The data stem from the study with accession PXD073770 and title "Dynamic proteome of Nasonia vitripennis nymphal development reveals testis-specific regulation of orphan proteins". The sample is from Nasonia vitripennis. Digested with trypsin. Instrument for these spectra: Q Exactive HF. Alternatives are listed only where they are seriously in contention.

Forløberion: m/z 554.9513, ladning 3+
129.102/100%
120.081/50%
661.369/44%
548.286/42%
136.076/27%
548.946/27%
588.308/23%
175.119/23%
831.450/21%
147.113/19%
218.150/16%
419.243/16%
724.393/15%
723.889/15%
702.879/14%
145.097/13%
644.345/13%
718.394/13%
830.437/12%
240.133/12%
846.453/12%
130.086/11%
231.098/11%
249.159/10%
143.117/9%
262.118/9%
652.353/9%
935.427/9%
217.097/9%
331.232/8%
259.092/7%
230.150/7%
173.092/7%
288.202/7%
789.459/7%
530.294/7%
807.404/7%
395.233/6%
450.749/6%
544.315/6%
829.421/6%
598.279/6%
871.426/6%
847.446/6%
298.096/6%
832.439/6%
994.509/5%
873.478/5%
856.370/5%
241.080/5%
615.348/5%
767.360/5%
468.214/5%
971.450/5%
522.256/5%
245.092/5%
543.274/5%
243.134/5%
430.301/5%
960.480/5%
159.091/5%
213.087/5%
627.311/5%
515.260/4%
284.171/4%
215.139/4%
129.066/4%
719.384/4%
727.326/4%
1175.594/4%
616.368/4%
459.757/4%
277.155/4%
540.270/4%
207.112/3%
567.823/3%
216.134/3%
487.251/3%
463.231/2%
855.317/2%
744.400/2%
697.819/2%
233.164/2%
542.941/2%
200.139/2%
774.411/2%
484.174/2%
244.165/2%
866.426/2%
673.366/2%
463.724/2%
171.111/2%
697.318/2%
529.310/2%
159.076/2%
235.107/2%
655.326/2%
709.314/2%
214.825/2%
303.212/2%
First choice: EETKGAEEKLEMIR
Reliability: 0.99
Not ruled out: nothing close
PTMs: none | Formula: C69H119N19O26S | Error: +1.6 ppm | Explained intensity: 31% | Bond coverage: 10 of 13 | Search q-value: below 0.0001 | Species: Nasonia vitripennis | Measured neutral mass: 1661.832 Da
Identified fragments:
y1+: 175.119
a2+: 231.098
b2-H2O+: 241.080
b2+: 259.092
y2+: 288.202
y6++: 395.233
y3+: 419.243
y7-H2O++: 450.749
y7++: 459.757
y4+: 548.286
precursor-H2O+++: 548.946
y10++: 588.308
b6-H2O+: 598.279
y5-NH3+: 644.345
y11++: 652.353
y5+: 661.369
y12++: 702.879
b7-H2O+: 727.326
y6+: 789.459
b8-H2O+: 856.370